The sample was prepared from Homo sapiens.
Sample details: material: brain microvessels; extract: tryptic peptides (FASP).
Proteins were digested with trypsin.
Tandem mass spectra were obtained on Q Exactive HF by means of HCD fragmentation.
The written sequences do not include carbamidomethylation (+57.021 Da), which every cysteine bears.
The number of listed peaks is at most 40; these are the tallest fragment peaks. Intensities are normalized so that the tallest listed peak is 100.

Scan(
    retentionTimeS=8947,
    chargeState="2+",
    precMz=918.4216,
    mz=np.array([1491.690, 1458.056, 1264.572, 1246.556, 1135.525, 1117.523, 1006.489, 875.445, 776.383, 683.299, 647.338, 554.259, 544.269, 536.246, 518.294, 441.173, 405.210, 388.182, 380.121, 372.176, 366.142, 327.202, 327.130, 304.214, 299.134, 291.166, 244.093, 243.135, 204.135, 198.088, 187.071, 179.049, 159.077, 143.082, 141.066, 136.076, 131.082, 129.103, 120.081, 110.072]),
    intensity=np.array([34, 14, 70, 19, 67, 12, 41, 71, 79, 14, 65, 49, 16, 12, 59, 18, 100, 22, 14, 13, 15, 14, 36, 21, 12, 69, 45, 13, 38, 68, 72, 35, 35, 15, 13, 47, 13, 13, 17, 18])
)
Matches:
1. GTGEGGLEEMVEELNSGK - confident
Molecular formula: C74H122N20O32S
Monoisotopic mass: 1834.8255 Da
Precursor error: +1.7 ppm
Backbone bonds with an ion: 12 of 17
Taxon: Homo sapiens
Peptide ends: one end was not made by the enzyme
Peak identities: 129.103 is y1-H2O, 131.082 is a2, 141.066 is b2-H2O, 159.077 is b2, 187.071 is int(GE), 198.088 is b3-H2O, 204.135 is y2, 243.135 is int(LE), 244.093 is int(GEG), 291.166 is y3, 327.130 is b4-H2O, 372.176 is int(LEE), 388.182 is y4-NH3, 405.210 is y4, 441.173 is b6-H2O, 518.294 is y5, 554.259 is b7-H2O, 647.338 is y6, 683.299 is b8-H2O, 776.383 is y7, 875.445 is y8, 1006.489 is y9, 1117.523 is y10-H2O, 1135.525 is y10, 1246.556 is y11-H2O, 1264.572 is y11, 1491.690 is y14